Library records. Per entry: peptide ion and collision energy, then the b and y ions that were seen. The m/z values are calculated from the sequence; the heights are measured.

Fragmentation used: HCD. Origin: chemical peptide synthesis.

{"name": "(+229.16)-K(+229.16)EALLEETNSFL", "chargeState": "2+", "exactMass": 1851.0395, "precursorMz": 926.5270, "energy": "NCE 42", "peaks": [[132.102,2,"y1"],[279.170,13,"y2"],[571.863,100,"b6^2"],[587.428,21,"b1"],[636.384,63,"b7^2"],[686.908,17,"b8^2"],[716.471,29,"b2"],[743.930,11,"b9^2"],[787.508,35,"b3"],[900.592,30,"b4"],[1013.676,15,"b5"],[1142.719,14,"b6"],[1271.761,7,"b7"],[1372.809,1,"b8"]]}

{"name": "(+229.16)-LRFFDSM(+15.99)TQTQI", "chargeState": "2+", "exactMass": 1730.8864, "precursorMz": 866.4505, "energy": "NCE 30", "peaks": [[260.160,21,"y2"],[343.254,7,"b1"],[361.208,23,"y3"],[499.355,7,"b2"],[571.797,6,"b7^2"],[590.314,7,"y5"],[622.321,10,"b8^2"],[646.424,4,"b3"],[686.350,62,"b9^2"],[736.874,69,"b10^2"],[793.492,7,"b4"],[800.903,100,"b11^2"],[824.382,3,"y7"],[908.519,61,"b5"],[995.551,5,"b6"],[1142.587,5,"b7"],[1243.634,4,"b8"],[1371.693,10,"b9"],[1472.740,5,"b10"]]}

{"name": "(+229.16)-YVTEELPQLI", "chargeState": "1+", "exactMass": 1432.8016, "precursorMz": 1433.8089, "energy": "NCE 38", "peaks": [[132.102,1,"y1"],[393.234,53,"b1"],[470.297,3,"y4"],[492.302,37,"b2"],[593.350,22,"b3"],[722.392,61,"b4"],[851.435,100,"b5"],[964.519,17,"b6"],[1189.630,2,"b8"]]}

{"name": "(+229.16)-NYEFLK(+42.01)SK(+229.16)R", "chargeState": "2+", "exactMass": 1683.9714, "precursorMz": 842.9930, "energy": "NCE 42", "peaks": [[175.119,60,"y1"],[344.213,100,"b1"],[507.276,34,"b2"],[619.409,16,"y3"],[636.319,70,"b3"],[783.387,41,"b4"],[789.514,9,"y4"],[896.472,23,"b5"],[902.598,11,"y5"],[1049.667,15,"y6"],[1066.577,12,"b6"],[1178.709,10,"y7"]]}

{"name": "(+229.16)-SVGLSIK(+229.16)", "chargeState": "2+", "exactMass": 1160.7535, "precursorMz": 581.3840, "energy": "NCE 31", "peaks": [[317.202,72,"b1"],[376.276,86,"y1"],[416.271,70,"b2"],[473.292,36,"b3"],[489.360,30,"y2"],[576.392,78,"y3"],[586.376,62,"b4"],[673.408,41,"b5"],[689.476,22,"y4"],[746.497,100,"y5"],[786.492,28,"b6"],[845.566,56,"y6"]]}

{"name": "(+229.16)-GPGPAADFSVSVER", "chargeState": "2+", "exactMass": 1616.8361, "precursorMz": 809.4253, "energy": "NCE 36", "peaks": [[175.119,78,"y1"],[287.192,78,"b1"],[304.162,8,"y2"],[384.244,7,"b2"],[403.230,5,"y3"],[441.266,35,"b3"],[490.262,13,"y4"],[538.319,2,"b4"],[589.330,7,"y5"],[609.356,22,"b5"],[666.333,8,"y13^2"],[676.362,11,"y6"],[680.393,20,"b6"],[795.420,79,"b7"],[823.431,100,"y7"],[938.458,11,"y8"],[942.488,9,"b8"],[1009.495,11,"y9"],[1029.520,15,"b9"],[1080.532,4,"y10"],[1128.589,5,"b10"],[1177.585,9,"y11"],[1215.621,5,"b11"],[1234.606,7,"y12"],[1331.659,12,"y13"],[1443.732,4,"b13"]]}

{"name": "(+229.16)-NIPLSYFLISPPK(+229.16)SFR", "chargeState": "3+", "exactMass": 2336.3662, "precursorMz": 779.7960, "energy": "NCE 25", "peaks": [[175.119,10,"y1"],[344.213,19,"b1"],[457.297,57,"b2"],[480.795,30,"y6^2"],[524.311,37,"y7^2"],[580.853,15,"y8^2"],[637.395,6,"y9^2"],[710.929,7,"y10^2"],[792.461,7,"y11^2"],[835.977,6,"y12^2"],[863.530,7,"y5"],[917.529,44,"b6"],[941.045,100,"y14^2"],[960.583,77,"y6"],[997.587,14,"y15^2"],[1047.615,75,"y7"],[1064.598,34,"b7"],[1082.135,19,"b15^2"],[1160.699,32,"y8"],[1177.682,30,"b8"],[1273.783,11,"y9"],[1290.766,12,"b9"],[1377.798,14,"b10"]]}

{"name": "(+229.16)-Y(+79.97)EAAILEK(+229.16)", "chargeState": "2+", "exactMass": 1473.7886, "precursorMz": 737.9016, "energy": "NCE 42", "peaks": [[376.276,82,"y1"],[473.200,42,"b1"],[505.318,45,"y2"],[602.242,52,"b2"],[618.402,54,"y3"],[673.280,58,"b3"],[731.486,22,"y4"],[744.317,100,"b4"],[802.524,16,"y5"],[857.401,50,"b5"],[873.561,12,"y6"],[970.485,17,"b6"],[1002.603,8,"y7"],[1099.527,10,"b7"]]}

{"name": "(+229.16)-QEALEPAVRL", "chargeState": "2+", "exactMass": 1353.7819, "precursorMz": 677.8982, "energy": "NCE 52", "peaks": [[132.102,3,"y1"],[288.203,13,"y2"],[358.229,66,"b1"],[387.271,4,"y3"],[458.309,2,"y4"],[487.271,100,"b2"],[555.361,26,"y5"],[558.308,92,"b3"],[671.393,38,"b4"],[684.404,3,"y6"],[800.435,27,"b5"],[868.525,3,"y8"],[897.488,3,"b6"],[997.568,1,"y9"]]}

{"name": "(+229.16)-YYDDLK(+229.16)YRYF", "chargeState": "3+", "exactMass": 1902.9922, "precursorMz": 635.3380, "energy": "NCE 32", "peaks": [[166.086,4,"y1"],[329.150,6,"y2"],[393.234,8,"b1"],[485.251,2,"y3"],[503.290,2,"y5^2"],[556.297,5,"b2"],[559.832,100,"y6^2"],[617.345,66,"y7^2"],[628.850,47,"b6^2"],[648.314,4,"y4"],[671.324,38,"b3"],[674.859,4,"y8^2"],[710.382,12,"b7^2"],[756.390,11,"y9^2"],[786.351,49,"b4"],[899.435,1,"b5"]]}

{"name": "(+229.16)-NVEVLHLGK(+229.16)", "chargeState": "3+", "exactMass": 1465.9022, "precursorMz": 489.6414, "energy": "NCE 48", "peaks": [[342.224,2,"y4^2"],[344.213,43,"b1"],[376.276,11,"y1"],[433.297,51,"y2"],[443.282,36,"b2"],[546.381,24,"y3"],[572.324,100,"b3"],[671.393,27,"b4"],[683.440,2,"y4"],[784.477,5,"b5"]]}

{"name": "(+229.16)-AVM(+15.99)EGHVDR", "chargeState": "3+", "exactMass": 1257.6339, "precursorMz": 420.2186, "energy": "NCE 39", "peaks": [[175.119,79,"y1"],[263.640,47,"y4^2"],[290.146,30,"y2"],[292.151,26,"y5^2"],[301.207,50,"b1"],[356.672,3,"y6^2"],[389.214,92,"y3"],[400.276,100,"b2"],[430.190,2,"y7^2"],[435.721,2,"b6^2"],[526.273,31,"y4"],[547.311,14,"b3"],[583.295,33,"y5"],[676.354,3,"b4"],[712.337,13,"y6"],[733.375,5,"b5"]]}

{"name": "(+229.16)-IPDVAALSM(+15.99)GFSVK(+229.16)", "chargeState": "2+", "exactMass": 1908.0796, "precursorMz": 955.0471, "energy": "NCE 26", "peaks": [[343.254,100,"b1"],[376.276,19,"y1"],[475.344,5,"y2"],[555.334,30,"b3"],[562.376,7,"y3"],[654.402,8,"b4"],[709.445,2,"y4"],[725.440,7,"b5"],[766.466,6,"y5"],[783.924,21,"y13^2"],[796.477,6,"b6"],[909.561,10,"b7"],[913.501,2,"y6"],[996.593,2,"b8"],[1000.534,7,"y7"],[1113.618,3,"y8"],[1184.655,3,"y9"],[1255.692,3,"y10"],[1354.760,6,"y11"],[1533.818,2,"b13"],[1566.840,18,"y13"]]}